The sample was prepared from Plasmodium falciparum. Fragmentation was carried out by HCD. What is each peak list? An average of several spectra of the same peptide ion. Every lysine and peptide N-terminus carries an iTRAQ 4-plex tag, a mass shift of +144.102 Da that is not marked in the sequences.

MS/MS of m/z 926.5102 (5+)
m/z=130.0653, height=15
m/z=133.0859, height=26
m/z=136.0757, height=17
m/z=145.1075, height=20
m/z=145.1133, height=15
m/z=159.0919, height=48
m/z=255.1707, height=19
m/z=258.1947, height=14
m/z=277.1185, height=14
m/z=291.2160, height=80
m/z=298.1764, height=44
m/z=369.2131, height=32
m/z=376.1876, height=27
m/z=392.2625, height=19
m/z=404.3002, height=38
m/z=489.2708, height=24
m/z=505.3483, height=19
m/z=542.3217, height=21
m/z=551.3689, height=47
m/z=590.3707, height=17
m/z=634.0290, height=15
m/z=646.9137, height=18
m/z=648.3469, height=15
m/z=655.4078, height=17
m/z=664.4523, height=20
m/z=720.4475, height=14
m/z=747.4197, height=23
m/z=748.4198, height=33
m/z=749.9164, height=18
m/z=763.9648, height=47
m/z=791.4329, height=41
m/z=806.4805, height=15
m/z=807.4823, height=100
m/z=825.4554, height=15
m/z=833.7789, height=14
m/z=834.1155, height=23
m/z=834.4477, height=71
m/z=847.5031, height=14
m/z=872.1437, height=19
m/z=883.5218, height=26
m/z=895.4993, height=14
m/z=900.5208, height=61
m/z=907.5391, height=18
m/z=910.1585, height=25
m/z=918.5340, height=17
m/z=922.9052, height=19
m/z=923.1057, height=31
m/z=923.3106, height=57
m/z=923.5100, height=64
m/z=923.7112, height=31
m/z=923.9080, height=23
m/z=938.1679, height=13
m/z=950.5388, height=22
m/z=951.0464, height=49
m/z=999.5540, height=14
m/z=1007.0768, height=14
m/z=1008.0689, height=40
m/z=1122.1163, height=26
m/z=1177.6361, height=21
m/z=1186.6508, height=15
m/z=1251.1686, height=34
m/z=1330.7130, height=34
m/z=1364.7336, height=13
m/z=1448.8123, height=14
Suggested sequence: LFHLIDKNNDKEITEEELNTWSSFLKNEIFLK
Assignment confidence: secure
Bond coverage: 23 of 31
Protein match: Endoplasmic reticulum-resident calcium binding protein (ERC, Q8IIR7)
Position in protein: 67-98
Peak identities: cleaved tag at 145.1075, imm W at 159.0919, b1 at 258.1947, y1 at 291.2160, y2 at 404.3002, b3 at 542.3217, y3 at 551.3689, y7^2 at 590.3707, b12^3 at 634.0290, y8^2 at 646.9137, b4 at 655.4078, y4 at 664.4523, y9^2 at 720.4475, b15^3 at 748.4198, b10^2 at 749.9164, y10^2 at 763.9648, b16^3 at 791.4329, y11^2 at 807.4823, b17^3 at 834.4477, b18^3 at 872.1437, b6 at 883.5218, y12^2 at 900.5208, y6 at 907.5391, b19^3 at 910.1585, prec-18^5 at 922.9052, prec-17^5 at 923.1057, prec-17^5+i at 923.3106, prec-17^5+2i at 923.5100, prec-17^5+3i at 923.7112, b12^2 at 950.5388, y13^2 at 951.0464, y14-17^2 at 999.5540, b13^2 at 1007.0768, y14^2 at 1008.0689, b15^2 at 1122.1163, b16-18^2 at 1177.6361, b16^2 at 1186.6508, b17^2 at 1251.1686, b19^2 at 1364.7336